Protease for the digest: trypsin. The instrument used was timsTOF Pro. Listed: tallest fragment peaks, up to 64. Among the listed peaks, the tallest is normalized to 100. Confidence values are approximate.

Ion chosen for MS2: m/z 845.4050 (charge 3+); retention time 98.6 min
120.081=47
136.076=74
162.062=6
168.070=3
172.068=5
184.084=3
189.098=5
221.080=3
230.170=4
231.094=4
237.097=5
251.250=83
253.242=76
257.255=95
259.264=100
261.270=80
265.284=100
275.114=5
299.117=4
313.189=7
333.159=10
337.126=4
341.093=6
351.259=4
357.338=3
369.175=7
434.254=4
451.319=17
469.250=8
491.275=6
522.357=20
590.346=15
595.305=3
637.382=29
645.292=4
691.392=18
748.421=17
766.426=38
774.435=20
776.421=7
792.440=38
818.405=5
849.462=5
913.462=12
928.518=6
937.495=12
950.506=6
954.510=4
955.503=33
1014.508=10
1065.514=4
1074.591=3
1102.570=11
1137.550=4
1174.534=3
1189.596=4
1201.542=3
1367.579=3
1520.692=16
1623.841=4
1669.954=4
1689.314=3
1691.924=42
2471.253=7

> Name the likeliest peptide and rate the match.
[TMTpro]-EGVTTYFSGNC[Carbamidomethyl]TM[Oxidation]EDAK[TMTpro] (0.99)

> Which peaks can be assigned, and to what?
imm(F) 120.081, imm(Y) 136.076, b1 434.254, y1 451.319, b2 491.275, y2 522.357, b3 590.346, y3 637.382, b4 691.392, y4-18 748.421, y4 766.426, b5-18 774.435, b5 792.440, y5-64 849.462, y5 913.462, b6-18 937.495, y6-64 950.506, b6 955.503, y6 1014.508, b7 1102.570, y7 1174.534, b8 1189.596, b11 1520.692

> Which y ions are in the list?
y1, y2, y3, y4, y5, y6 and y7.

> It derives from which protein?
Dipeptidyl peptidase 3 (H671_3g10129, A0A061IAX6), residues 191 to 207; it is shared, with other genes numbering 1.